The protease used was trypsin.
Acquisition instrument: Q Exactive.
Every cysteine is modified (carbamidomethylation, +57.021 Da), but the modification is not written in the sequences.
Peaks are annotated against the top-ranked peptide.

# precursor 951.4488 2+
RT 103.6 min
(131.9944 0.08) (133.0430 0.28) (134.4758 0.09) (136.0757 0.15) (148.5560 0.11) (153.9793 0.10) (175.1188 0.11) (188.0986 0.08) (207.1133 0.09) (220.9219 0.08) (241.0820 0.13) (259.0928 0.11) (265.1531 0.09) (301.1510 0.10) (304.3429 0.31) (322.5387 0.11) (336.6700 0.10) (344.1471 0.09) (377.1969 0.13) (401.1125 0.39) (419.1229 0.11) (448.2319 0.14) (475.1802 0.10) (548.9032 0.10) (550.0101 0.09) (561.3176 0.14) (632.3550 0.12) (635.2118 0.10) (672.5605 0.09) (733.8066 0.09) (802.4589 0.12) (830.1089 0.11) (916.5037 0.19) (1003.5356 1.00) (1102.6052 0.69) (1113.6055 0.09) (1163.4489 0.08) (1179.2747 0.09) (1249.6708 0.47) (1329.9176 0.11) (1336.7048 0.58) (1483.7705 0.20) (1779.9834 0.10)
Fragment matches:
175.1188: y1 +R
377.1969: y3 +MA
448.2319: y4 +A
561.3176: y5 +L
632.3550: y6 +A
802.4589: y8 +AV
916.5037: y9 +N
1003.5356: y10 +S
1102.6052: y11 +V
1249.6708: y12 +F
1336.7048: y13 +S
1483.7705: y14 +F
259.0928: b2 +EE
419.1229: b3 +C
241.0820: b2-H2O
401.1125: b3-H2O
635.2118: b5-H2O
301.1510: int VSN
133.0430: immonium C(cam)
Best hit: EECFSFVSNAVALAMAR - confident
Modifications: only the fixed ones
Chemical formula: C82H128N22O26S2
Explained intensity: 67%
Bonds covered: 13 of 16
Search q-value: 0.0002
Order not fixed by the main ion series: A10-V11, M15-A16